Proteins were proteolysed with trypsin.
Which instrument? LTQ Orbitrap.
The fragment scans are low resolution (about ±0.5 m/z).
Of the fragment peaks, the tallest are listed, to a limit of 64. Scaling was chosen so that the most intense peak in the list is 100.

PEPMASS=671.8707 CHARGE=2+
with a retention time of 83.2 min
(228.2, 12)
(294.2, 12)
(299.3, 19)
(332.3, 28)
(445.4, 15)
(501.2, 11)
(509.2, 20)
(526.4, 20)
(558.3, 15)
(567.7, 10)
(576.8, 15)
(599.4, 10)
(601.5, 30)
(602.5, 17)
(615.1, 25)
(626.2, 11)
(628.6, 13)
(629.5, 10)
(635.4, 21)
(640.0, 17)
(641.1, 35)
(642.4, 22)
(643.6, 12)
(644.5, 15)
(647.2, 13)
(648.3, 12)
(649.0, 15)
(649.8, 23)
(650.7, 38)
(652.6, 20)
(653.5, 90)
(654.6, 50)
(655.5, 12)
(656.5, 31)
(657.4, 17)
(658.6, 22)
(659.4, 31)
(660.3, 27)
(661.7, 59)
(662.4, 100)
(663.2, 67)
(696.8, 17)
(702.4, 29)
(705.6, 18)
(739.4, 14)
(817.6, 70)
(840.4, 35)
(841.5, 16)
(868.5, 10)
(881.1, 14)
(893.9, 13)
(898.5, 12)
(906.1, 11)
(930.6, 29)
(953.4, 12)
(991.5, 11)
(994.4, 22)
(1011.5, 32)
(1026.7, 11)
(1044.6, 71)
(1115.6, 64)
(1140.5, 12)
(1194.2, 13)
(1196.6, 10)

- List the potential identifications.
  NLANLDSGLIGQK
ID confidence: confident, 99%

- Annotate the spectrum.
  332.3 [y3 +GQK], 445.4 [y4 +I], 558.3 [y5 +L], 702.4 [y7 +SG], 817.6 [y8 +D], 930.6 [y9 +L], 1044.6 [y10 +N], 1115.6 [y11 +A], 228.2 [b2 +NL], 299.3 [b3 +A], 526.4 [b5 +NL], 641.1 [b6 +D], 898.5 [b9 +SGL], 1011.5 [b10 +I], 1196.6 [b12 +GQ], 509.2 [b5-NH3], 994.4 [b10-NH3], 615.1 [y12^2+ or y6]

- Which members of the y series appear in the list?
  y3, y4, y5, y7, y8, y9, y10 and y11.

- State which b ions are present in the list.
  b2, b3, b5, b6, b9, b10 and b12.

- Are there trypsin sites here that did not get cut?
  Zero missed sites.